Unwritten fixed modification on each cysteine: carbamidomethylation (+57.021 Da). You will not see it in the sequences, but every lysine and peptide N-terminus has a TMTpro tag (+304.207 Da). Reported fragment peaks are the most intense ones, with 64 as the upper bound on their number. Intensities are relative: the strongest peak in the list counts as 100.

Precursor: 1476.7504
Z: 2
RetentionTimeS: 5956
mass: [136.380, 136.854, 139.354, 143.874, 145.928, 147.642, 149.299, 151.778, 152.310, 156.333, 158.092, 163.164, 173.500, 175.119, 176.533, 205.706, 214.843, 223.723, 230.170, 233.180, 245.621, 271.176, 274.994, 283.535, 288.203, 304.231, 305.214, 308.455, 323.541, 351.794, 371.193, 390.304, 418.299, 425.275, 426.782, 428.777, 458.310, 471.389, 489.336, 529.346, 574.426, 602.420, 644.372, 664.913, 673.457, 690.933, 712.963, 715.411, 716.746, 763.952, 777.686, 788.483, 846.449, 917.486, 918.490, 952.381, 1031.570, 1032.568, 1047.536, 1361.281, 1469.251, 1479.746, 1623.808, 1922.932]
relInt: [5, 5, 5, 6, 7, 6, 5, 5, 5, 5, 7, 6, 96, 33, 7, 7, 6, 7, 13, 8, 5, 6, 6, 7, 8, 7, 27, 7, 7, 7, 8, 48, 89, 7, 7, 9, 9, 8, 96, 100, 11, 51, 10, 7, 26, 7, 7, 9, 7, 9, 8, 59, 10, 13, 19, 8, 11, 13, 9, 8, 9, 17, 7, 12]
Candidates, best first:
1) LALADAGDTVEDANFVEAMADAGILR, 99%
Molecular formula: C121[13C]7H207N31[15N]2O44S
Theoretical neutral mass: 2951.4871 Da
Share of listed intensity explained: 61%
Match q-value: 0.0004
Species: Rattus norvegicus
Observed mass: 2951.486 Da
Order not fixed by the main ion series: A6-D8, T9-E17, G23-I24
Interpreted peaks: 529.35 (y5) | 489.34 (b2) | 418.30 (b1) | 788.48 (b5) | 602.42 (b3) | 390.30 (a1) | 175.12 (y1) | 305.21 (tag ion) | 673.46 (b4) | 917.49 (y9) | 1032.57 (b8 M+1) | 1031.57 (b8) | 574.43 (a3) | 644.37 (y6) | 846.45 (y8) | 458.31 (y4) | 715.41 (y7) | 288.20 (y2) | 371.19 (int ALAD) | 158.09 (y1-NH3) | 271.18 (y2-NH3)

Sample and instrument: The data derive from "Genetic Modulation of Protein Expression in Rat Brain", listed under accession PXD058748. The analysed material came from Rattus norvegicus. Recorded for this sample: material: whole brain. enzyme=trypsin. Mass spectrometer Orbitrap Fusion, fragmentation HCD.